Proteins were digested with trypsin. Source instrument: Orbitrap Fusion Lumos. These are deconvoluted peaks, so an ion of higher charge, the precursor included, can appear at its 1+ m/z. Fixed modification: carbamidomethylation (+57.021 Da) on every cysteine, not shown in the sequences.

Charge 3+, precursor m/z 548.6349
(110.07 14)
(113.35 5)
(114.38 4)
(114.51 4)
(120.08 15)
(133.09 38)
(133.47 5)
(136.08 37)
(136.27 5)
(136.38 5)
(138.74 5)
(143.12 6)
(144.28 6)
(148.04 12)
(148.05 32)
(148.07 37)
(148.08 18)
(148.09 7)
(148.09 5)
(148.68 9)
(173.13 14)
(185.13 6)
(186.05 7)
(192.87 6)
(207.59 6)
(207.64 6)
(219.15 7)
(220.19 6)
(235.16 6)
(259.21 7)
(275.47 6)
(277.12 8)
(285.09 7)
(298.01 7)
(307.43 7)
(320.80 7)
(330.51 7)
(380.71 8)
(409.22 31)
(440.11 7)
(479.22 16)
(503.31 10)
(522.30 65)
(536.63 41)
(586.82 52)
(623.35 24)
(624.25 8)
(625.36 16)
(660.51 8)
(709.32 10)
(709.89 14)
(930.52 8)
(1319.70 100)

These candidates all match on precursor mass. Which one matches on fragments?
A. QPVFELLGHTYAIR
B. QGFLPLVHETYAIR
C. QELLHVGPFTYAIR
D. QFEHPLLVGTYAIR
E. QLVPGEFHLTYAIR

Which one? A, QPVFELLGHTYAIR. Matches (b and y ions) = 8 for A, 2 for B, 2 for C, 3 for D and 2 for E.

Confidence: firm
Explained peaks:
m/z 522.30: y4
m/z 623.35: y5
m/z 380.71: y6^2
m/z 409.22: y7^2
m/z 930.52: y8
m/z 586.82: y10^2
m/z 1319.70: y11
m/z 709.89: y12^2
m/z 185.13: int. AI
m/z 277.12: int. FE
m/z 110.07: immonium H
m/z 120.08: immonium F
m/z 136.08: immonium Y